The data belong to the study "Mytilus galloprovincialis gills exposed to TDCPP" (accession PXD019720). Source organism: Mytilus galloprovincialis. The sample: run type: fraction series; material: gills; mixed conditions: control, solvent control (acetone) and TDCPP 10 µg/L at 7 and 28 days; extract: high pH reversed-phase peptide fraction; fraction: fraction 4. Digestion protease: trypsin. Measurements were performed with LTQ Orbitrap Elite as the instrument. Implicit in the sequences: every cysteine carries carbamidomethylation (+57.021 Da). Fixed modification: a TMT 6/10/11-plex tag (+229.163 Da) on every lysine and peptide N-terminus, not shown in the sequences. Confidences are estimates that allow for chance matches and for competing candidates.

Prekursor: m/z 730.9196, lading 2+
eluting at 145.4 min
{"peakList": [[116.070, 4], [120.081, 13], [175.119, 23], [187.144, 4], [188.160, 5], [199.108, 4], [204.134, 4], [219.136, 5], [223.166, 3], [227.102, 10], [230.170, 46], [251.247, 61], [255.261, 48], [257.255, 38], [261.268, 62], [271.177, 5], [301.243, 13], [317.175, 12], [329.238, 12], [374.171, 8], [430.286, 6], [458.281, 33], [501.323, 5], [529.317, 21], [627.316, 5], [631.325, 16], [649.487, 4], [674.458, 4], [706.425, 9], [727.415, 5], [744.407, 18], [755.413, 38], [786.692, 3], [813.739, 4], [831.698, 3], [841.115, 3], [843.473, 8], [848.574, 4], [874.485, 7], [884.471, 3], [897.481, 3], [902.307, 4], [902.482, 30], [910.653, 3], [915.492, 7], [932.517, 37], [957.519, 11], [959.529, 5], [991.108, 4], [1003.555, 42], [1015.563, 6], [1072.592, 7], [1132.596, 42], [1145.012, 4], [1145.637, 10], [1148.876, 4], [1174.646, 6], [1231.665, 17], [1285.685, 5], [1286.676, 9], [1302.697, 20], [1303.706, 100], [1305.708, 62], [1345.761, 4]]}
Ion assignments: immonium F at 120.081, y1 at 175.119, whole tag at 230.170, y2-NH3 at 271.177, a1 at 301.243, b1 at 329.238, internal PEF at 374.171, a2 at 430.286, b2 at 458.281, a3 at 501.323, b3 at 529.317, y6 at 706.425, a5 at 727.415, b5 at 755.413, a6 at 874.485, b6-H2O at 884.471, b6 at 902.482, y8-NH3 at 915.492, y8 at 932.517, y9 at 1003.555, b7 at 1015.563, b8 at 1072.592, y10 at 1132.596
Candidate: VEAPEFLGTIR
Estimated probability: 0.99
Elemental formula: C64[13C]4H110N15[15N]O19
Matched intensity: 41%
Protein: Uncharacterized protein (MGAL_10B048345, A0A8B6EE40)
Species: Mytilus galloprovincialis
Precursor neutral mass: 1459.825 Da
Order not fixed by the main ion series: P4-E5, T9-I10